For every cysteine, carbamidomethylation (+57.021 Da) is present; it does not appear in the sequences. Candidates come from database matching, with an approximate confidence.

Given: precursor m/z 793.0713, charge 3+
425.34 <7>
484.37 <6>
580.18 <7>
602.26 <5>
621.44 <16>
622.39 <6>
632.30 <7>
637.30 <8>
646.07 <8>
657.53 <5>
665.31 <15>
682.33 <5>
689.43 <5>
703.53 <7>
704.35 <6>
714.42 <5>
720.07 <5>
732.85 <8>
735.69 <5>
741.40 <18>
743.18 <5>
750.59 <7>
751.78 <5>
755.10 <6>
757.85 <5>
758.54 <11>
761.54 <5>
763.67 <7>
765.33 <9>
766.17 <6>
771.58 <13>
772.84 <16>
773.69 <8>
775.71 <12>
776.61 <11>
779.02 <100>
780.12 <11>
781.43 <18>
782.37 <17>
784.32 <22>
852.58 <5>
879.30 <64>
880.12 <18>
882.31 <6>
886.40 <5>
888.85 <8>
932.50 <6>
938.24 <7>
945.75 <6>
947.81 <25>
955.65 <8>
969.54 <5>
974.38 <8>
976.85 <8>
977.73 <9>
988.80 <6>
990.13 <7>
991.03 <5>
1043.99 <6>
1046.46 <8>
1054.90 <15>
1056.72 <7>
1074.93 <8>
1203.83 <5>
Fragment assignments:
  425.34 y3 +MFK
  637.30 y5 +PD
  784.32 y6 +F
  969.54 y8 +GK
  602.26 y10(2+) +FS
  879.30 y16(2+)
  947.81 y17(2+) +H
  665.31 y18(3+) +V
  1054.90 y19(2+) +D
  741.40 y20(3+) +L
  484.37 b4
  621.44 b5 +H
  974.38 b9
  976.85 b18(2+)
  886.40 b8-17
  622.39 b5 M+1
Sequence: [Carbamyl]-LLDVHPQGAISFSGKFPDMFK
ID confidence: 85%
PTMs: carbamylation on the N-terminus | Chemical formula: C110H165N27O30S | Theoretical neutral mass: 2376.1936 Da | Precursor mass error: -0.7 ppm | Explained intensity: 33% | Bond coverage: 11 of 20 | From protein: Iron-uptake system-binding protein (feuA, P40409) | Protein positions: 71-91 | Taxon: Bacillus subtilis | Order not shown by the fragments: P6-A9, I10-S11, F12-S13, G14-K15, P17-D18, M19-K21

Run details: Sample organism: Bacillus subtilis subsp. subtilis str. 168. Sample conditions: strain: 168 trp+; material: cells; extract: Lys-C digest; method: LTQ Orbitrap Elite, CID. The experiment used CID for fragmentation. Low-resolution MS/MS; allow 0.5 m/z on fragment masses.